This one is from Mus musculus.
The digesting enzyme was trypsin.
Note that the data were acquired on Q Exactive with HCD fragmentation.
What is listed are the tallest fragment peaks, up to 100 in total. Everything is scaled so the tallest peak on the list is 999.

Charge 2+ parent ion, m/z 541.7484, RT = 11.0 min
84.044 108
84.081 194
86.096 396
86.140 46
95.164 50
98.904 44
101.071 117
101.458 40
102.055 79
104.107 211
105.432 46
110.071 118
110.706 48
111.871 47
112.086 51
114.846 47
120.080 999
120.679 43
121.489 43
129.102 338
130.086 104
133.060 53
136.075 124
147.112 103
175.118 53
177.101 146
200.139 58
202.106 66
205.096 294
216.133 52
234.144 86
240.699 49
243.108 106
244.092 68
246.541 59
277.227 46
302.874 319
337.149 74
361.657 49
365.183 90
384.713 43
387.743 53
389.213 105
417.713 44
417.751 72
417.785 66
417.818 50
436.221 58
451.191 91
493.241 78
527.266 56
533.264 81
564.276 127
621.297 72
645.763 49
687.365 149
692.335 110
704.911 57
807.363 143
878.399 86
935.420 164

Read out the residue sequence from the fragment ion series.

Neutral precursor mass: 1081.482 Da, from m/z 541.7484 at charge 2+.

y ions in order from the C-terminus, measured from water plus a proton (19.018):
y1 147.112: +128.094 = K
y2 234.144: +87.032 = S
y3 365.183: +131.039 = M
y4 436.221: +71.038 = A
y5 493.241: +57.020 = G
y6 621.297: +128.056 = Q
y7 692.335: +71.038 = A
y8 807.363: +115.028 = D
y9 878.399: +71.036 = A
y10 935.420: +57.021 = G
End of the y ladder to MH+: 147.07 = F

This spectrum was matched to FGADAQGAMSK, which has a computed mass of 1081.486 Da.

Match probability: 0.99
Peak identities:
147.112: y1
234.144: y2
365.183: y3
436.221: y4
493.241: y5
621.297: y6
692.335: y7
807.363: y8
878.399: y9
935.420: y10
205.096: b2
129.102: y1-H2O
130.086: y1-NH3
216.133: y2-H2O
177.101: a2
244.092: int. GAD
84.044: imm. Q-NH3
84.081: imm. K-NH3
101.071: imm. Q
120.080: imm. F